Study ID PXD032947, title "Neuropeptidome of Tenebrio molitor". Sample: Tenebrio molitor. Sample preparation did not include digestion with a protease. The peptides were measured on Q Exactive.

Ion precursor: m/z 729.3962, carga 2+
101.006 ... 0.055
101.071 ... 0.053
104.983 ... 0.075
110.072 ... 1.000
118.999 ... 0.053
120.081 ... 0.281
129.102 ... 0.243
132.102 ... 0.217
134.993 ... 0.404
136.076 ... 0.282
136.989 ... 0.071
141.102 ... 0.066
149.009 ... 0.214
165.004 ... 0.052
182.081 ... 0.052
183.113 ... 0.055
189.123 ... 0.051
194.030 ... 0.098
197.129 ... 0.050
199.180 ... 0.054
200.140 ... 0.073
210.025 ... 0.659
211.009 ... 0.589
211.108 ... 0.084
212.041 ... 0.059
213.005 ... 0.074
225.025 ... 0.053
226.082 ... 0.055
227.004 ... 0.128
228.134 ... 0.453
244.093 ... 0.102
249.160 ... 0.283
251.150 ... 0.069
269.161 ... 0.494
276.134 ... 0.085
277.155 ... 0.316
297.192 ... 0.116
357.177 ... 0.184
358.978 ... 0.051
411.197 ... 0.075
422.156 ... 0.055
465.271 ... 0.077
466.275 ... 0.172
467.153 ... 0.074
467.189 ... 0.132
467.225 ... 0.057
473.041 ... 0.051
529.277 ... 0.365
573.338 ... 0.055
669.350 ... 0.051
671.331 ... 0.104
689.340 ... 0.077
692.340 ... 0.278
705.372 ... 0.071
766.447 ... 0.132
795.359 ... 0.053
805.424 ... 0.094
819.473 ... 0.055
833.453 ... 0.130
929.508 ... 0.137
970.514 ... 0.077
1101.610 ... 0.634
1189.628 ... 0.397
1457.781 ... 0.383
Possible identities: {"INEPAKIYPYHL": "confident"}
Elemental formula: C70H104N16O18 | Monoisotopic mass: 1456.7715 Da | Source protein: LIM zinc-binding domain-containing protein (GEV33_005609, A0A8J6HMV7) | Protein positions: 430-441 | Neutral mass: 1456.778 Da
Annotated peaks:
m/z 110.072: imm(H)
m/z 132.102: y1
m/z 136.076: imm(Y)
m/z 200.140: a2
m/z 211.108: b2-NH3
m/z 226.082: NE-H2O internal
m/z 228.134: b2
m/z 244.093: NE internal
m/z 249.160: IY-CO internal
m/z 251.150: y2-H2O
m/z 269.161: y2
m/z 277.155: IY internal
m/z 297.192: PAK internal
m/z 357.177: b3
m/z 529.277: y4
m/z 573.338: PAKIY internal
m/z 692.340: y5
m/z 766.447: b7
m/z 805.424: y6
m/z 929.508: b8
m/z 1101.610: y9
m/z 1189.628: b10
m/z 1457.781: prec